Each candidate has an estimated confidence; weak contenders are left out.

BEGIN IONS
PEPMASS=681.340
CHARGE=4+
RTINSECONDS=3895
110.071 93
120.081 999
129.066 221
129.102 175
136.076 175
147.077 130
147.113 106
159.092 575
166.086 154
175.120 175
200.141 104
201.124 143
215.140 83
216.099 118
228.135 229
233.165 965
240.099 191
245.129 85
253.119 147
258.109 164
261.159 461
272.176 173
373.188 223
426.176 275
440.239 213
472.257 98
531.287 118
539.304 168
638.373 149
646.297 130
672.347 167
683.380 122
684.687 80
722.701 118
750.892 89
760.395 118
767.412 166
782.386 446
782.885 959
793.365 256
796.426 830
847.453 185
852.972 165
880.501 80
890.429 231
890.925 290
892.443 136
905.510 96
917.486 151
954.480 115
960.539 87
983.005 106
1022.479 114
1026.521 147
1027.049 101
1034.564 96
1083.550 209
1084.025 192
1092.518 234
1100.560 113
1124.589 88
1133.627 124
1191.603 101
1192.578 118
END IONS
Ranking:
  EQWLNSMEIPEKLEDLEVVQHR (0.99)
Formula: C119H188N32O39S
Share of listed intensity explained: 35%
Cleavages seen: 15 of 21
Precursor neutral mass: 2721.331 Da
Residues whose order the peaks leave open: E1-Q2, P10-E11, K12-D15, Q20-H21
Matched peaks: y1 = 175.120, y3 = 440.239, y4 = 539.304, y5 = 638.373, y6 = 767.412, y7 = 880.501, y11^2 = 683.380, y13^2 = 796.426, y13^3 = 531.287, y14^2 = 852.972, y15^2 = 917.486, y16^2 = 983.005, y17^2 = 1026.521, y17^3 = 684.687, y18^2 = 1083.550, y18^3 = 722.701, y19^3 = 760.395, b2 = 258.109, b18^2 = 1092.518, b2-H2O = 240.099, b3-H2O = 426.176, b18-NH3^2 = 1084.025, immonium H = 110.071, immonium W = 159.092

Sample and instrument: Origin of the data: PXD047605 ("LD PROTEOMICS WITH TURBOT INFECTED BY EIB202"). Sample: Scophthalmus maximus. The sample: material: liver lipid droplets; time: 48 hours post-injection; treatment: PBS injection (control). The digestion used trypsin. MS instrument: Q Exactive HF | fragmentation: HCD.